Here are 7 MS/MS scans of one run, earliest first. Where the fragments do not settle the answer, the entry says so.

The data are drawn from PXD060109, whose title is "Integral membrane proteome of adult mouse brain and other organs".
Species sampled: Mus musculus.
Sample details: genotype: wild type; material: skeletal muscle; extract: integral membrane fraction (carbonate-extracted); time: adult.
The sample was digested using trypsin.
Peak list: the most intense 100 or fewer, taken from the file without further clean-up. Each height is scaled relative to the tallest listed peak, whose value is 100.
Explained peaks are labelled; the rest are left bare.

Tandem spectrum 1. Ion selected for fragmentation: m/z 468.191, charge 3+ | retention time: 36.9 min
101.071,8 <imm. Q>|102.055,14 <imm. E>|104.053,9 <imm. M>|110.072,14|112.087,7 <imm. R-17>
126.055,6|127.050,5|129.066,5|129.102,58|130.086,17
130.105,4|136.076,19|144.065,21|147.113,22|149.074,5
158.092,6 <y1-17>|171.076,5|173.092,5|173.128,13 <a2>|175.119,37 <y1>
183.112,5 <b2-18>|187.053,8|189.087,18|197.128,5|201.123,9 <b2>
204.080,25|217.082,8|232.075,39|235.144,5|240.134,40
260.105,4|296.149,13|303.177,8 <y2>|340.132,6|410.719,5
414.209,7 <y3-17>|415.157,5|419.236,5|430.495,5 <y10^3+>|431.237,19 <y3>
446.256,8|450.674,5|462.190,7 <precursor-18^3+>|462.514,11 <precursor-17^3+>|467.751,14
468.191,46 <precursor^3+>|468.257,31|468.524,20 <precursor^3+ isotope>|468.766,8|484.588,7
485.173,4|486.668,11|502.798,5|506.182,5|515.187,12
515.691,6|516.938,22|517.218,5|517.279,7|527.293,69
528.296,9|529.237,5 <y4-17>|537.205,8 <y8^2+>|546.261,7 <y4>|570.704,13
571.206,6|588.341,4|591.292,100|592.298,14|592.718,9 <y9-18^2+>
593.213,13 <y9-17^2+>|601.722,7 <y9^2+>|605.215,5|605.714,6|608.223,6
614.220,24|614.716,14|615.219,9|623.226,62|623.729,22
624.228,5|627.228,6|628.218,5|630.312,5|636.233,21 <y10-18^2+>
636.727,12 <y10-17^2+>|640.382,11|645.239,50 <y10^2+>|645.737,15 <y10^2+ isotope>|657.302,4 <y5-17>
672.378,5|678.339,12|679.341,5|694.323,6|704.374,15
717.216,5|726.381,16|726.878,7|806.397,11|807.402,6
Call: LSEMTEQDQQR + a calcium ion in place of two protons (+37.947 Da) (site open) 0.90

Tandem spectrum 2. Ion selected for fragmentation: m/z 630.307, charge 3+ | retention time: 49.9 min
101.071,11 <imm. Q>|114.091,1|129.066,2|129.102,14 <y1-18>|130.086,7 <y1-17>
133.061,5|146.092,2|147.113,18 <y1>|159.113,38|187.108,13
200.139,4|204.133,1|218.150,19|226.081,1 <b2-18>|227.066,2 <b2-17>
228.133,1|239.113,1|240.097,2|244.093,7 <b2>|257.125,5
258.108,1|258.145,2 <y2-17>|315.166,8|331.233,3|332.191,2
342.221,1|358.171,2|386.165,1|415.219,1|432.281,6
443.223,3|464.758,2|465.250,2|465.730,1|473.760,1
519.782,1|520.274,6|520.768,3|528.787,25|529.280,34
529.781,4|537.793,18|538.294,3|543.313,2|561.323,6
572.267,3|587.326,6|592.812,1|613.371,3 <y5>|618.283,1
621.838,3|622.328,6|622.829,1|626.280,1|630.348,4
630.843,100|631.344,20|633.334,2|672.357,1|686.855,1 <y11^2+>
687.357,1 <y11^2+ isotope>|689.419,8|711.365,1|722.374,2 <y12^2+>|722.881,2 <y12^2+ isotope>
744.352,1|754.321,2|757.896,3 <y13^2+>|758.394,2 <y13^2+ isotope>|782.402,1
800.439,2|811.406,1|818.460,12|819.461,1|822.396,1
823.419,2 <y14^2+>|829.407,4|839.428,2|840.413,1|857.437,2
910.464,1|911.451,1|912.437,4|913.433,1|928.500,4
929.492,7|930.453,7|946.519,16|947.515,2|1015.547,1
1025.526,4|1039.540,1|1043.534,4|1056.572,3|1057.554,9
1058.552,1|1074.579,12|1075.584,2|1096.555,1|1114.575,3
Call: DQMAATEQDK[Carbamidomethyl]TPLQQK 0.20; else DQMAATEQDKTPLQQK[Carbamidomethyl] 0.10
Too few site-determining ions to place the modification firmly.

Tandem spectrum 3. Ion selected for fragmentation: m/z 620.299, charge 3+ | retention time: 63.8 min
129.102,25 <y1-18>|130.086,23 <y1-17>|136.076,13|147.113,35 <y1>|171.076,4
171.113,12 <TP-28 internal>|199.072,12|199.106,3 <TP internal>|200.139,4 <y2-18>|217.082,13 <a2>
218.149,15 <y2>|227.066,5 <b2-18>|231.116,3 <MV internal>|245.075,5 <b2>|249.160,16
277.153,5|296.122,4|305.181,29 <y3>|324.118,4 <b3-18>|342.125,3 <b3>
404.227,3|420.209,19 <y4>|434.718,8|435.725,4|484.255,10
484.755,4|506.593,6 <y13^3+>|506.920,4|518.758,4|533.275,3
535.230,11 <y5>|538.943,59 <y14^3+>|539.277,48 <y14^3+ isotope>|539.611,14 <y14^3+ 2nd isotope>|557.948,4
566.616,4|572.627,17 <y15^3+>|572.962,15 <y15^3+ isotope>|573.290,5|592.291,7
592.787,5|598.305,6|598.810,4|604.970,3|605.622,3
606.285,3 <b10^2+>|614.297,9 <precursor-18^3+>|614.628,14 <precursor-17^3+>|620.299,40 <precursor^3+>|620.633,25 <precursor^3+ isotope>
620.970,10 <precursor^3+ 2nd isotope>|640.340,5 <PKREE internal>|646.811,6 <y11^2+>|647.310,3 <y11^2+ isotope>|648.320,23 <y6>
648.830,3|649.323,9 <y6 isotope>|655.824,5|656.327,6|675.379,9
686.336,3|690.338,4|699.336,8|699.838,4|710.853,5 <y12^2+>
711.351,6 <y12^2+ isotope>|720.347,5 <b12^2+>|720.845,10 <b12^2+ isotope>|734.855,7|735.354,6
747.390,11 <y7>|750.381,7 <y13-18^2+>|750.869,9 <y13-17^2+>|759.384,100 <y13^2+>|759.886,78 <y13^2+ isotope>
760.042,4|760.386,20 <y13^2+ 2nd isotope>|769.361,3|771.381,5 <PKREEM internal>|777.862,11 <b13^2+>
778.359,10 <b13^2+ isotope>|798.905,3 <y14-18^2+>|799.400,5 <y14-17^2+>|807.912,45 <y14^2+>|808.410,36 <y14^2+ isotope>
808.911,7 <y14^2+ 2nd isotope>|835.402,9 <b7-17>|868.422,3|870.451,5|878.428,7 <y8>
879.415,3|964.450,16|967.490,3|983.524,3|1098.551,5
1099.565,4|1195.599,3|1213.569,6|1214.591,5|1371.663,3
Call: [Formyl]-DTPPKREEMVLDDSAK 0.80; else DT[Formyl]PPKREEMVLDDSAK 0.10
Too few site-determining ions to place the modification firmly.

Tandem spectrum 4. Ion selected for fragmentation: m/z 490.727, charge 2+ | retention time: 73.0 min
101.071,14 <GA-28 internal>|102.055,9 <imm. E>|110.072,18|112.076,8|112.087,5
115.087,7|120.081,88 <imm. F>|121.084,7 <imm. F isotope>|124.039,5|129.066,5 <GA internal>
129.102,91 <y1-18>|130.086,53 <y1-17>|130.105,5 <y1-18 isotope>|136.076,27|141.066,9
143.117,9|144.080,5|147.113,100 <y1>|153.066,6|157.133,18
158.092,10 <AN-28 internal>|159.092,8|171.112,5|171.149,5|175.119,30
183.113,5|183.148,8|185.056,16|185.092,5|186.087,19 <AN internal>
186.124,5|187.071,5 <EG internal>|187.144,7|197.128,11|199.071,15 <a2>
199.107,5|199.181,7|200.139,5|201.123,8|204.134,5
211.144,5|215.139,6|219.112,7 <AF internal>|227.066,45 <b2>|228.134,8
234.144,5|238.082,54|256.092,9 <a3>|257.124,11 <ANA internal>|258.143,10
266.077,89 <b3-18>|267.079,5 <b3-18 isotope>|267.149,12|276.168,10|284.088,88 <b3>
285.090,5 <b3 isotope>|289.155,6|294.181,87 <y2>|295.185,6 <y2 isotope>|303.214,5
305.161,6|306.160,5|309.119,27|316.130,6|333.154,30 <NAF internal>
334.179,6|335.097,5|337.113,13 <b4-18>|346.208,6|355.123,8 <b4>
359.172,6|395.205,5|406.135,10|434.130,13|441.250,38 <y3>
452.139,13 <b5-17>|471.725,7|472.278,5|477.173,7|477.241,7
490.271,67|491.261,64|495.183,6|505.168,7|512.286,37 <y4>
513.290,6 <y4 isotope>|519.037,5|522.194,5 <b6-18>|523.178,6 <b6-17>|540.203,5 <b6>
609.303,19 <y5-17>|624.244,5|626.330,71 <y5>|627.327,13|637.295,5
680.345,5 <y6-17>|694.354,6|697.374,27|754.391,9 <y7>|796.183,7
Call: D[Dehydrated]EGANAFFK 0.70; else DE[Dehydrated]GANAFFK 0.20
Too few site-determining ions to place the modification firmly.

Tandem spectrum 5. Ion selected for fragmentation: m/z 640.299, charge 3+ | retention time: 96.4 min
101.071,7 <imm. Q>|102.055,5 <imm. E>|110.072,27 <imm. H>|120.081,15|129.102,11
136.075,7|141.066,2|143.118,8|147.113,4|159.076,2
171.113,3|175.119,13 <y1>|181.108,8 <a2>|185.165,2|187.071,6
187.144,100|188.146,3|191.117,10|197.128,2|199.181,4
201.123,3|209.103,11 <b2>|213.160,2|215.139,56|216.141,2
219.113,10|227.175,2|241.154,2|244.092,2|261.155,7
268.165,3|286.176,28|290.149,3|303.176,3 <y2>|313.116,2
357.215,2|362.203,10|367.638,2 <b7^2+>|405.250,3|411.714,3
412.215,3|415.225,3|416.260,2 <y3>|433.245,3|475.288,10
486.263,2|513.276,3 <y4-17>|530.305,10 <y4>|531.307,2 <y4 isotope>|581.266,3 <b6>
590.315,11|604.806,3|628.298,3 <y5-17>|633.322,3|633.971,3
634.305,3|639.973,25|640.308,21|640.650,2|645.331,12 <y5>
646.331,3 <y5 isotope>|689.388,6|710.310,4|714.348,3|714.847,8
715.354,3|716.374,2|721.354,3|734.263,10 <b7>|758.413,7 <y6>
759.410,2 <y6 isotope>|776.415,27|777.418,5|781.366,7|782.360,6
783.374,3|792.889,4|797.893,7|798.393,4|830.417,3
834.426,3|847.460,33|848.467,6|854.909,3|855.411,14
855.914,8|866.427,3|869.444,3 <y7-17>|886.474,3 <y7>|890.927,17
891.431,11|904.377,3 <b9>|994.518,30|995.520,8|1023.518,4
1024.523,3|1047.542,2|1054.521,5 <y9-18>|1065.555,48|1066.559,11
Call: HADSVAELGEQIDNLQR, carrying an aluminium ion in place of three protons (+23.958 Da) at an undetermined site 0.90

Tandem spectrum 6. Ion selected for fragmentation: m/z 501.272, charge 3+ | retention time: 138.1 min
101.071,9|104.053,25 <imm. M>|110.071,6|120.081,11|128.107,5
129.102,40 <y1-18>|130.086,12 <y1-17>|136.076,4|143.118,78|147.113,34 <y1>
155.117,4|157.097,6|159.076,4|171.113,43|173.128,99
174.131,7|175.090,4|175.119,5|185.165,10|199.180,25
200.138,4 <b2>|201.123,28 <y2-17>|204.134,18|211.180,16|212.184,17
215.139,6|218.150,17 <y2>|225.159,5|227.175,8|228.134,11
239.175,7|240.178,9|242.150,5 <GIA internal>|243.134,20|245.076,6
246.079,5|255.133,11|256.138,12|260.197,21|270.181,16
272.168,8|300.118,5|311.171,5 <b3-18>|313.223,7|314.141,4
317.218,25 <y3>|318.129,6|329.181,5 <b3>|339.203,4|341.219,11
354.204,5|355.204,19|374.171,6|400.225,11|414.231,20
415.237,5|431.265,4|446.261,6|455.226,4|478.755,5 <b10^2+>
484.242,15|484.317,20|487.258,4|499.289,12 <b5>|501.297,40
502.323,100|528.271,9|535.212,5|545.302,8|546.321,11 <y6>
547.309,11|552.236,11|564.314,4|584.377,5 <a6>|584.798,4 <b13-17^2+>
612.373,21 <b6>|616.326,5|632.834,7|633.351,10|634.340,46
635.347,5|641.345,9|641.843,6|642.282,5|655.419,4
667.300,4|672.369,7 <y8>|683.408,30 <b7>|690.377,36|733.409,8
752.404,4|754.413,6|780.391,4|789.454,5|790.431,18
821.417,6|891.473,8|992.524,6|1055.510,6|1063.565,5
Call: KAEIGIAM[Oxidation]GS[Dehydrated]GTAVAK 0.50

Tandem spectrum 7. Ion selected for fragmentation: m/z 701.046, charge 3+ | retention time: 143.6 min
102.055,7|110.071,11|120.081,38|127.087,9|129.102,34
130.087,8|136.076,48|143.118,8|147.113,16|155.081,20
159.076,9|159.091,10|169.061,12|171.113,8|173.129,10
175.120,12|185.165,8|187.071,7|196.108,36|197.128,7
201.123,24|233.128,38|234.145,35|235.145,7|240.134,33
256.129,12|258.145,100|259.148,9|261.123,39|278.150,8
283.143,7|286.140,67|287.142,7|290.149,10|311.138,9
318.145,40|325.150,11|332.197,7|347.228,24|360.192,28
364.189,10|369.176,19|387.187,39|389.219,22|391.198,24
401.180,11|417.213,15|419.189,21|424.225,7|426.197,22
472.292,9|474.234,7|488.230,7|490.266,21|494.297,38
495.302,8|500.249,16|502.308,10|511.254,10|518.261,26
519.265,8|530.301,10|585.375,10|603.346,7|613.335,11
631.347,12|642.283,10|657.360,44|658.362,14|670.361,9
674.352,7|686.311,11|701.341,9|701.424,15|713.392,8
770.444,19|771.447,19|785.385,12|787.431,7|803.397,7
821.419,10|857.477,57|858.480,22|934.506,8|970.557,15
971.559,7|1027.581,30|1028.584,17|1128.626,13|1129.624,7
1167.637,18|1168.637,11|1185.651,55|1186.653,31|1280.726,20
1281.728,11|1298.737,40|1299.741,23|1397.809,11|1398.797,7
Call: unidentified